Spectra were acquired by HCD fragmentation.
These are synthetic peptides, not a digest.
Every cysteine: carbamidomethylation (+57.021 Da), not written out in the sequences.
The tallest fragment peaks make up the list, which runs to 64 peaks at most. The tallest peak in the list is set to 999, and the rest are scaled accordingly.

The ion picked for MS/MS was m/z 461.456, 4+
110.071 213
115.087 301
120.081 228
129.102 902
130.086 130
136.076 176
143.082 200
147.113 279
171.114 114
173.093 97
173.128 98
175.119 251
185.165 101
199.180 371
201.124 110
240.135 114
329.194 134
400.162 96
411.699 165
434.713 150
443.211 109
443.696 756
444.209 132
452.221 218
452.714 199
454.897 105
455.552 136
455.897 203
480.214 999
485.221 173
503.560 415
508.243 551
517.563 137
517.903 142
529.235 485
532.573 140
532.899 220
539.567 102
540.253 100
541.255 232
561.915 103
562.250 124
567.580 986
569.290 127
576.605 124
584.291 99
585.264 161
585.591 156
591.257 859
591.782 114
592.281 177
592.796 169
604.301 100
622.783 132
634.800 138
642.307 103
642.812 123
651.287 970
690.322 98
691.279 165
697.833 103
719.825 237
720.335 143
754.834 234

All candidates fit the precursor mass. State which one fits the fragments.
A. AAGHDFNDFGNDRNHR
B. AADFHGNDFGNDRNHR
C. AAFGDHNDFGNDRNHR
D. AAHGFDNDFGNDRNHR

AADFHGNDFGNDRNHR (B).

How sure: 0.99
Interpreted peaks:
- Imm-H, 110.071
- a2, 115.087
- Imm-F, 120.081
- b2, 143.082
- y1, 175.119
- int. DFH, 400.162
- y7 2+, 434.713
- y15 4+, 443.696
- y12 3+, 480.214
- y8 2+, 508.243
- y13 3+, 529.235
- y14 3+, 567.580
- y15 3+, 591.257
- y10 2+, 622.783
- y11 2+, 651.287
- y12 2+, 719.825